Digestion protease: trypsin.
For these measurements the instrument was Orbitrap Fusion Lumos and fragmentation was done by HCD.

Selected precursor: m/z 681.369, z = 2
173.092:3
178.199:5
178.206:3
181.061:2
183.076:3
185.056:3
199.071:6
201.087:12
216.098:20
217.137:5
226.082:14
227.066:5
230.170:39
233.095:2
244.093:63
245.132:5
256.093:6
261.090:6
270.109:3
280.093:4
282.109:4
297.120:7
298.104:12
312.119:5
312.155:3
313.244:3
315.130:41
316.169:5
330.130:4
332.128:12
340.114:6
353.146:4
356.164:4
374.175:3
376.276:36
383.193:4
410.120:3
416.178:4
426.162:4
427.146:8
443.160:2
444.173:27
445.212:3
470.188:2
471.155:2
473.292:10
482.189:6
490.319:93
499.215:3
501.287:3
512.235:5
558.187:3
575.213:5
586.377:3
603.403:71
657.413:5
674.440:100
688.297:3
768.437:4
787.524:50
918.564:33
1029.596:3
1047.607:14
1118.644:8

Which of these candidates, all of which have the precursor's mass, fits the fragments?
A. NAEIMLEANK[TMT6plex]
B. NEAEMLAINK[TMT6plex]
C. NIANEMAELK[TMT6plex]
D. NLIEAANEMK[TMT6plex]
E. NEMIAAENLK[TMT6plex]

B.

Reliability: very high, 99%
What each peak is: int(EA-CO) at 173.092; int(EA-H2O) at 183.076; int(EA) at 201.087; a2 at 216.098; int(ML-CO) at 217.137; b2-H2O at 226.082; b2-NH3 at 227.066; tag ion at 230.170; int(EM-CO) at 233.095; b2 at 244.093; int(ML) at 245.132; int(EM) at 261.090; b3-H2O at 297.120; b3-NH3 at 298.104; int(EAE-H2O) at 312.119; b3 at 315.130; int(MLA) at 316.169; int(EAE) at 330.130; int(AEM) at 332.128; int(EML-H2O) at 356.164; int(EML) at 374.175; y1 at 376.276; a4 at 416.178; b4-H2O at 426.162; b4-NH3 at 427.146; b4 at 444.173; int(AEML) at 445.212; y2-NH3 at 473.292; y2 at 490.319; b5-NH3 at 558.187; b5 at 575.213; y3-NH3 at 586.377; y3 at 603.403; y4-NH3 at 657.413; y4 at 674.440; b6 at 688.297; y5 at 787.524; y6 at 918.564; y7-H2O at 1029.596; y7 at 1047.607; y8 at 1118.644